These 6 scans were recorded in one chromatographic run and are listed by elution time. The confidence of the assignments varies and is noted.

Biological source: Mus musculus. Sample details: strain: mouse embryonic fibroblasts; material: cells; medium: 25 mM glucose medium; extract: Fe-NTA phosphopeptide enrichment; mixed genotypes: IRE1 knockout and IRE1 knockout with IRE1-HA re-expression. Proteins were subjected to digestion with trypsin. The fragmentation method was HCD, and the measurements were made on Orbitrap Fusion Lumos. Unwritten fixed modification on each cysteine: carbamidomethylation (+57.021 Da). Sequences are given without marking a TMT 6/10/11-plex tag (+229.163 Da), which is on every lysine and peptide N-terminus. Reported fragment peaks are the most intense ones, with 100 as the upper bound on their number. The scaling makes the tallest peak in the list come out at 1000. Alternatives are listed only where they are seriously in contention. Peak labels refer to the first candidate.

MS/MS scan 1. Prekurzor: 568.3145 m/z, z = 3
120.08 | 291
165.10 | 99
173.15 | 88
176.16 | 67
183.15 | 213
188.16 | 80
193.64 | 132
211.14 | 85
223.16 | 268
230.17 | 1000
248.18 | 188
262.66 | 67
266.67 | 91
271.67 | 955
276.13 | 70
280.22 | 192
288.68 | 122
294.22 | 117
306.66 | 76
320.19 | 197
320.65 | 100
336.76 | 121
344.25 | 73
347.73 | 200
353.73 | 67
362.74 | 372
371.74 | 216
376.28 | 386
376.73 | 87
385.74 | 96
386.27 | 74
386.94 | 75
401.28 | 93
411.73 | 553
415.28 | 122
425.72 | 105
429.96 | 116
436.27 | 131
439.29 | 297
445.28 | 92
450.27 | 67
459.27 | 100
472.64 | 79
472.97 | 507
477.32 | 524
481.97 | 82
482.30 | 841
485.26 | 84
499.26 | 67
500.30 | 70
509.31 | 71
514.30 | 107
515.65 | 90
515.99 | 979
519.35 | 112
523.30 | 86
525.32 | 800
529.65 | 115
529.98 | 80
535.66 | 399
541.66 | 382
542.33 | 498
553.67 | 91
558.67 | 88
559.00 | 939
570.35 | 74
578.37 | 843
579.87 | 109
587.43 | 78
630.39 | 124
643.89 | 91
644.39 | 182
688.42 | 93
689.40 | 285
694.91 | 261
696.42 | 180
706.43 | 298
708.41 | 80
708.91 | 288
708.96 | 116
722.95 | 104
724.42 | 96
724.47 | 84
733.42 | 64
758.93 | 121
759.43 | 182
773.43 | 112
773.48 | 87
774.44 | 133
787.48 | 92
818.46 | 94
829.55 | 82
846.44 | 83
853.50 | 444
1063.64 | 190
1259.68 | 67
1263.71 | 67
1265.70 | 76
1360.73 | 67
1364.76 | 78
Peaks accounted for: 376.28 y1, 477.32 y2, 578.37 y3, 706.43 y4, 853.50 y5, 1063.64 y7, 386.27 b1, 193.64 b1^2, 320.65 b3^2, 425.72 b5^2, 499.26 b6^2, 688.42 y4-H2O, 689.40 y4-NH3, 542.33 b3-H3PO4, 271.67 b3-H3PO4^2, 320.19 b4-H3PO4^2, 376.73 b5-H3PO4^2, 450.27 b6-H3PO4^2, 514.30 b7-H3PO4^2, 535.66 p-H3PO4^3, 120.08 immonium F, 230.17 whole tag
Assignment: RSS[Phospho]PIFQTTK [90%]; or RS[Phospho]SPIFQTTK [5%]
Monoisotopic mass: 1701.9221 Da; Precursor error: -0.2 ppm; Backbone bonds with an ion: 7 of 9; From protein: Nuclear factor of activated T-cells 5 (Nfat5, Q9WV30); Location: 616-625; Species: Mus musculus; Order taken from the database: S2-S3, P4-I5

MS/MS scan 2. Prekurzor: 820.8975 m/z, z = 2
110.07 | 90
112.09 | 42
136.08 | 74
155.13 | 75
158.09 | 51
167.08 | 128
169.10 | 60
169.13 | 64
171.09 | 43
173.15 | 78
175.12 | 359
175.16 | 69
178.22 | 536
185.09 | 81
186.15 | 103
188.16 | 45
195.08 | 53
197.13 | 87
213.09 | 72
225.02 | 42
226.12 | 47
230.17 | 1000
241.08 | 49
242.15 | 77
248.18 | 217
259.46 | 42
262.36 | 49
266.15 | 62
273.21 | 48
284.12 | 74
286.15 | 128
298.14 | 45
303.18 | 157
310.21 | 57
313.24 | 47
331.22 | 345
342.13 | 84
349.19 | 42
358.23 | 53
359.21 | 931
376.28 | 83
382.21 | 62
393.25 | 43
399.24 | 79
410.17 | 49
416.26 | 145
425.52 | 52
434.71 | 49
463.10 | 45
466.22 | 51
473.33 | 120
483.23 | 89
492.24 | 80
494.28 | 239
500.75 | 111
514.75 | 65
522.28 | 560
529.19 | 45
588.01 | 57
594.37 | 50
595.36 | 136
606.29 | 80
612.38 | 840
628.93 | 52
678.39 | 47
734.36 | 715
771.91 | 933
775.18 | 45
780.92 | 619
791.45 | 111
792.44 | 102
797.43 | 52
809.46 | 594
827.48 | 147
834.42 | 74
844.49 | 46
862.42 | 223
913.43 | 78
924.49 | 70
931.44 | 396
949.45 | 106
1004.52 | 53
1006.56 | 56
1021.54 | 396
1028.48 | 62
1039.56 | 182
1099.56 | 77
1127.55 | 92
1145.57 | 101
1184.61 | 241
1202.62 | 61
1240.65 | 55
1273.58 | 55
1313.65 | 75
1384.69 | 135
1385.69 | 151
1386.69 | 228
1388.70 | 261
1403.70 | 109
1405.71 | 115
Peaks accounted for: 175.12 y1, 303.18 y2, 416.26 y3, 612.38 y5, 359.21 b1, 522.28 b2, 734.36 b4, 862.42 b5, 158.09 y1-NH3, 286.15 y2-NH3, 399.24 y3-NH3, 595.36 y5-NH3, 809.46 y7-H3PO4, 924.49 y8-H3PO4, 1021.54 y9-H3PO4, 1184.61 y10-H3PO4, 931.44 b6-H3PO4, 1028.48 b7-H3PO4, 1127.55 b8-H3PO4, 1240.65 b9-H3PO4, 331.22 a1, 494.28 a2, 834.42 a5, 771.91 p-H3PO4^2, 169.13 internal PV-CO, 185.09 internal PD-CO, 197.13 internal PV, 213.09 internal PD, 242.15 internal LQ, 310.21 internal PVL, 112.09 immonium R-NH3, 136.08 immonium Y, 230.17 whole tag
Assignment: EYPDQS[Phospho]PVLQR [99%]
Monoisotopic mass: 1639.7810 Da; Precursor error: -0.3 ppm; Backbone bonds with an ion: 8 of 10; From protein: Receptor-interacting serine/threonine-protein kinase 1 (Ripk1, Q60855); Location: 308-318; Species: Mus musculus; Order taken from the database: P3-D4, P7-V8

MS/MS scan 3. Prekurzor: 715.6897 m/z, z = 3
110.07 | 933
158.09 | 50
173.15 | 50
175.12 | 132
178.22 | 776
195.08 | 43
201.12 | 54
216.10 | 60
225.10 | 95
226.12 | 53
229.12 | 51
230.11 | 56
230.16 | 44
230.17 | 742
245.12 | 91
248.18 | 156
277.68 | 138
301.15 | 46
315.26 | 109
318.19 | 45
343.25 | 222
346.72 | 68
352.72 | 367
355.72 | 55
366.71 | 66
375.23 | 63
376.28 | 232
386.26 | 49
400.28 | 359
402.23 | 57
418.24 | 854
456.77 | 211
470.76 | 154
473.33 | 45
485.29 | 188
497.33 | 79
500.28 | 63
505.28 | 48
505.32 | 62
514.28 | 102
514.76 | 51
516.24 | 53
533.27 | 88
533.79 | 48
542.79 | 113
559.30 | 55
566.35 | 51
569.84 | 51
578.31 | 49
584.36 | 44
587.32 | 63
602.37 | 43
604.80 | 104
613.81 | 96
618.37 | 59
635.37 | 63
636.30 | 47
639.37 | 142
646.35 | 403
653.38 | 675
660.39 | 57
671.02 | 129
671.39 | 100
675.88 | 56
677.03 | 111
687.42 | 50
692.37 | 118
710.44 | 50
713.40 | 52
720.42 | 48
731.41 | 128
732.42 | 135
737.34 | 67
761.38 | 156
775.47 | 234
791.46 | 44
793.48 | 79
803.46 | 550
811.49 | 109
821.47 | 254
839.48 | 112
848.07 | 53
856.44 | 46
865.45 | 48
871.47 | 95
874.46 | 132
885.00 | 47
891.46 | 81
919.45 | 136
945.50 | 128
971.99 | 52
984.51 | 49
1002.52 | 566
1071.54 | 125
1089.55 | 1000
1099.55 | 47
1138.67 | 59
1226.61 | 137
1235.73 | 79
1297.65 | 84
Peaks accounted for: 175.12 y1, 418.24 y4, 533.27 y5, 646.35 y6, 761.38 y7, 874.46 y8, 945.50 y9, 1002.52 y10, 1089.55 y11, 1226.61 y12, 613.81 y12^2, 1297.65 y13, 343.25 b1, 400.28 b2, 497.33 b3, 584.36 b4, 919.45 b7, 636.30 b11^2, 158.09 y1-NH3, 245.12 y2-NH3, 516.24 y5-NH3, 984.51 y10-H2O, 1071.54 y11-H2O, 604.80 y12-H2O^2, 566.35 b4-H2O, 653.38 b5-H3PO4, 821.47 b7-H3PO4, 587.32 b11-H3PO4^2, 315.26 a1, 891.46 a7, 201.12 internal LD-CO, 216.10 internal SGA, 225.10 internal HS, 229.12 internal LD, 110.07 immonium H, 230.17 whole tag
Assignment: LGPSS[Phospho]PAHSGALDLDGVSR [95%]
Monoisotopic mass: 2144.0466 Da; Precursor error: +0.3 ppm; Backbone bonds with an ion: 15 of 18; From protein: SH3 and PX domain-containing protein 2B (Sh3pxd2b, A2AAY5); Location: 287-305; Species: Mus musculus; Order taken from the database: S5-P6, G16-S18

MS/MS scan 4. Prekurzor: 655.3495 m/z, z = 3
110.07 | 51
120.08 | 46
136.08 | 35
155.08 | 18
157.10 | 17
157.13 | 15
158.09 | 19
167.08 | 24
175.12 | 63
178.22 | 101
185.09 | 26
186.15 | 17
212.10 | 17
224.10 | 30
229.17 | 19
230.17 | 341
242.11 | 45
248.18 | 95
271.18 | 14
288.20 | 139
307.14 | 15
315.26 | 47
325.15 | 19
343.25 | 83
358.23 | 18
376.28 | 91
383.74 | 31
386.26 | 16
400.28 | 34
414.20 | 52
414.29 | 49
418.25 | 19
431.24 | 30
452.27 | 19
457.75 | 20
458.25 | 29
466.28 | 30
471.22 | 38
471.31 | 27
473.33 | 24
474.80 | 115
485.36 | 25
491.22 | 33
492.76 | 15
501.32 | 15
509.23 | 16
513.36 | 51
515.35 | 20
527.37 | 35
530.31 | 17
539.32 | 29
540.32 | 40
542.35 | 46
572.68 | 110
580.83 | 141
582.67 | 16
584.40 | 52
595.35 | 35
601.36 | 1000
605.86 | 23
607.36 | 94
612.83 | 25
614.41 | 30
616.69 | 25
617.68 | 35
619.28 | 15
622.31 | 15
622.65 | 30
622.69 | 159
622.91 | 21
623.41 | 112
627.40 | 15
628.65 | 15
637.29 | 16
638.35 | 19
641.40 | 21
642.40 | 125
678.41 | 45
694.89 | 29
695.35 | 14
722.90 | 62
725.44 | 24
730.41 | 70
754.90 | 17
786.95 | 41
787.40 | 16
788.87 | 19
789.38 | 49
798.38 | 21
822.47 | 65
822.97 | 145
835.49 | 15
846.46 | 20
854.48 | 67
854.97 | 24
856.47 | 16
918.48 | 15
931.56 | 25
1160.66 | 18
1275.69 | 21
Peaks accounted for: 376.28 y1, 383.74 y4^2, 343.25 b1, 414.29 b2, 527.37 b3, 642.40 b4, 918.48 b6, 515.35 y2-NH3, 678.41 y3-NH3, 835.49 y5-H3PO4, 418.25 y5-H3PO4^2, 474.80 y6-H3PO4^2, 539.32 y7-H3PO4^2, 612.83 y8-H3PO4^2, 725.44 b5-CH4SO, 854.48 b6-CH4SO, 315.26 a1, 614.41 a4, 622.69 p-H3PO4^3, 136.08 immonium Y, 230.17 whole tag
Assignment: LALDM[Oxidation]EIS[Phospho]AYRK [99%]
Monoisotopic mass: 1963.0255 Da; Precursor error: +0.6 ppm; Backbone bonds with an ion: 7 of 11; Order taken from the database: M5-E6, I7-S8, A9-R11

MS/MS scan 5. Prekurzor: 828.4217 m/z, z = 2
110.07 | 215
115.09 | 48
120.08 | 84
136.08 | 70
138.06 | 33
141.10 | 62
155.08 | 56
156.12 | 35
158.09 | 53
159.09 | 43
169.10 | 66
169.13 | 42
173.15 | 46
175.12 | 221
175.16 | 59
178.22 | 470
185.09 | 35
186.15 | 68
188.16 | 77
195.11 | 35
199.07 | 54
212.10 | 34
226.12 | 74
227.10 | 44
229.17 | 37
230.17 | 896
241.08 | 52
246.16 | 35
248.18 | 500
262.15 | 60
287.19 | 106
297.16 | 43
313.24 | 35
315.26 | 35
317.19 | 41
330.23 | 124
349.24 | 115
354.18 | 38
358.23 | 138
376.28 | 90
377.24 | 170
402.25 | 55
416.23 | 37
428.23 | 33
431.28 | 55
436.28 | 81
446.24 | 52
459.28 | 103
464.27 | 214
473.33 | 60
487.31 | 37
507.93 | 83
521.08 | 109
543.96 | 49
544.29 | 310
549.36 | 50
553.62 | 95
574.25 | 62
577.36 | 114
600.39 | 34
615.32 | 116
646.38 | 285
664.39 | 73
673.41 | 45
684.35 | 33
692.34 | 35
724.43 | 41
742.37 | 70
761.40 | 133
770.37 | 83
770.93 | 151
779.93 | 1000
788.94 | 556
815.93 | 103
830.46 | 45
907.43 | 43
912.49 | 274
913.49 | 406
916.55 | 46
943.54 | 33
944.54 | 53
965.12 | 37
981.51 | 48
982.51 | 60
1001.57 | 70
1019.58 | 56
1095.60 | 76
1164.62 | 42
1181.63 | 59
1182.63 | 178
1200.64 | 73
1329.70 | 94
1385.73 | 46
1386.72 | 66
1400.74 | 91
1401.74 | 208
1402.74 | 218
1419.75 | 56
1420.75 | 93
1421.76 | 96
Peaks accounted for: 175.12 y1, 262.15 y2, 615.32 y6, 912.49 y9, 377.24 b1, 464.27 b2, 577.36 b3, 158.09 y1-NH3, 981.51 y10-H3PO4, 1181.63 y12-H3PO4, 646.38 b4-H3PO4, 830.46 b6-H3PO4, 943.54 b7-H3PO4, 349.24 a1, 436.28 a2, 549.36 a3, 120.08 immonium F, 230.17 whole tag
Assignment: FSLS[Phospho]PSLGPQASR [95%]
Monoisotopic mass: 1654.8283 Da; Precursor error: +0.3 ppm; Backbone bonds with an ion: 7 of 12; From protein: Protein FAM53C (Fam53c, Q8BXQ8); Location: 231-243; Species: Mus musculus; Order taken from the database: P5-L7, G8-A11

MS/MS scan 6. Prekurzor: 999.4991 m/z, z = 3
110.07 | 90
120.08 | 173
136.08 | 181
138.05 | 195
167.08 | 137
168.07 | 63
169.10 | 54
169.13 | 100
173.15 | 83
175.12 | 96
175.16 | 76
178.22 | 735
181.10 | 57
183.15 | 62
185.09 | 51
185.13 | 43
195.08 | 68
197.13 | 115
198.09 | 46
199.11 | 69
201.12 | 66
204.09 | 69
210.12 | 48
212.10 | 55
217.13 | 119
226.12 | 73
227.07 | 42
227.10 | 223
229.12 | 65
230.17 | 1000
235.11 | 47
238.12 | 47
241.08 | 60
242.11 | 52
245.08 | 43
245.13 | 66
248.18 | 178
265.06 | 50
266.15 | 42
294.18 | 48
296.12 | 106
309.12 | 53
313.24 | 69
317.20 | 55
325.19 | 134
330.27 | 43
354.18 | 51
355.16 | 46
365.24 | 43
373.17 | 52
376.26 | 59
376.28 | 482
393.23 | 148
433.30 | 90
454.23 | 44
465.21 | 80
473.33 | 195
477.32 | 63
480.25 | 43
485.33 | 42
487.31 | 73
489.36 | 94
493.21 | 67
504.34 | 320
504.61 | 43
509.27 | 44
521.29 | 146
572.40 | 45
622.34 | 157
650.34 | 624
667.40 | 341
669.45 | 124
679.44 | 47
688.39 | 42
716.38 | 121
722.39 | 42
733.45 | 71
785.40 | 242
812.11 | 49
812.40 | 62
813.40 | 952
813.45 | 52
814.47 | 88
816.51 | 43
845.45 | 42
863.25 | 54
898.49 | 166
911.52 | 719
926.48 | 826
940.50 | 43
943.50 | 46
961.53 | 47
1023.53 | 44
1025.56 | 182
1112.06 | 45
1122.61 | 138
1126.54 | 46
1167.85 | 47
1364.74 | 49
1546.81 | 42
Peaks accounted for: 376.28 y1, 504.34 y2, 667.40 y3, 814.47 y4, 911.52 y5, 1025.56 y6, 1364.74 y9, 393.23 b1, 521.29 b2, 650.34 b3, 813.40 b4, 926.48 b5, 1023.53 b6, 1122.61 b7, 487.31 y2-NH3, 365.24 a1, 622.34 a3, 785.40 a4, 898.49 a5, 169.13 internal PV-CO, 197.13 internal PV, 199.11 internal PE-CO, 212.10 internal NP, 217.13 internal PF-CO, 227.10 internal PE, 245.13 internal PF, 265.06 internal S[Phospho]P, 325.19 internal PVQ, 454.23 internal PELN, 120.08 immonium F, 136.08 immonium Y, 230.17 whole tag
Assignment: YQEYIPVQSGAS[Phospho]PELNPFYQK [80%]; or YQEYIPVQS[Phospho]GASPELNPFYQK [20%]
From protein: ATP-dependent RNA helicase DHX29 (Dhx29, Q6PGC1); Location: 807-827; Species: Mus musculus